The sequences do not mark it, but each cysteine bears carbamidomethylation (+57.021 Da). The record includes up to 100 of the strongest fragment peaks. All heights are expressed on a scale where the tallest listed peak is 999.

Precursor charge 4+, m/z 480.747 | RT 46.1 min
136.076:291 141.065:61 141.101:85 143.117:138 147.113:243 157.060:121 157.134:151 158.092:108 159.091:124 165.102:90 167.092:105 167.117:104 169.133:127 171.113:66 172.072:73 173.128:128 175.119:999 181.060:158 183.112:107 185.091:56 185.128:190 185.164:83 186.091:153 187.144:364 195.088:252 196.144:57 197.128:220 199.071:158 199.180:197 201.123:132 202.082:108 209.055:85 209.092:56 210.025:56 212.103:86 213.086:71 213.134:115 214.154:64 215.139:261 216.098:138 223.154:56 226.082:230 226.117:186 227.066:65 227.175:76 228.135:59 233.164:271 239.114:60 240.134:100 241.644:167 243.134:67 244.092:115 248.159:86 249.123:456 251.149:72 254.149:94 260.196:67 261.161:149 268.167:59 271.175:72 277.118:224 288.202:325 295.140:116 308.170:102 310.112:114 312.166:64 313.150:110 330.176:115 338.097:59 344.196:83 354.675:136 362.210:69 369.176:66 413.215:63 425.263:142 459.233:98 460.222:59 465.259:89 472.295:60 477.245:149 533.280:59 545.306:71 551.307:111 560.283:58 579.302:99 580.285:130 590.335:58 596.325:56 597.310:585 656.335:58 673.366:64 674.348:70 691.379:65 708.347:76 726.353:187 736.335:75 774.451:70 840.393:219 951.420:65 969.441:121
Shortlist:
#1 SNKFLTLFENEN(+0.98)GHIR - 98%
Molecular formula: C85H130N24O27
Theoretical neutral mass: 1918.9537 Da
Backbone bonds with an ion: 13 of 15
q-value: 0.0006
Neutral mass: 1918.959 Da
Peak annotations:
- 175.119: y1
- 288.202: y2
- 425.263: y3
- 213.134: y3++
- 241.644: y4++
- 597.310: y5
- 726.353: y6
- 840.393: y7
- 969.441: y8
- 202.082: b2
- 330.176: b3
- 477.245: b4
- 590.335: b5
- 691.379: b6
- 158.092: y1-NH3
- 271.175: y2-NH3
- 465.259: y4-NH3
- 580.285: y5-NH3
- 708.347: y6-H2O
- 354.675: y6-H2O++
- 951.420: y8-H2O
- 312.166: b3-H2O
- 313.150: b3-NH3
- 459.233: b4-H2O
- 460.222: b4-NH3
- 673.366: b6-H2O
- 674.348: b6-NH3
- 308.170: internal GHI
- 310.112: internal N(+0.98)GH
- 344.196: internal FLT-H2O
- 362.210: internal FLT

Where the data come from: The proteins were cleaved with trypsin. Tandem mass spectra were obtained by HCD.